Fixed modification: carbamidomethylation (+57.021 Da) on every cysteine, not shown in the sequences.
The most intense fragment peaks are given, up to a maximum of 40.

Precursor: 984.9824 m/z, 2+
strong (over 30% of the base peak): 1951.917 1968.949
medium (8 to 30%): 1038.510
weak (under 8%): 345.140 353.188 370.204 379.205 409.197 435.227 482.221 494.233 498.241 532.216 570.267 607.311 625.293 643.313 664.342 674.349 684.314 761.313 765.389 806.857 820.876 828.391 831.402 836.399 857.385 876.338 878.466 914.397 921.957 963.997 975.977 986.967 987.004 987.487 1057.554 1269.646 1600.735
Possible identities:
1. QVAATGDGPDIIFWAHDR	0.90
Modifications: none; Formula: C88H129N25O27; Monoisotopic mass: 1967.9490 Da; Intensity explained: 50%; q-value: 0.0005; From protein: Maltose/maltodextrin-binding periplasmic protein (malE, P0AEX9); Termini: one end was not made by the enzyme; Order not fixed by the main ion series: Q1-A4, T5-D7, P9-D10, A15-R18
Identified fragments: 498.24 y4, 684.31 y5 +W, 831.40 y6 +F, 1057.55 y8 +II, 1269.65 y10 +PD, 370.20 b4, 643.31 b7 +TGD, 409.20 y3-18, 353.19 b4-17, 625.29 b7-18, 975.98 p-18(2+), 1968.95 p

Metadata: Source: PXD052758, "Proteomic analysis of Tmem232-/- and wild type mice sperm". The sample is from Mus musculus. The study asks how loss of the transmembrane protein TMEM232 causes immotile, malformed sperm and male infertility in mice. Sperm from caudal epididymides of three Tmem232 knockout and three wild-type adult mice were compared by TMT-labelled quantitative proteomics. Sample conditions: material: sperm from caudal epididymis; time: 8 weeks old; multiplexed genotypes: Tmem232 knockout and wild type. Proteins were digested with trypsin. Instrument: timsTOF Pro. The software merged each recognised isotope cluster into one peak at charge 1.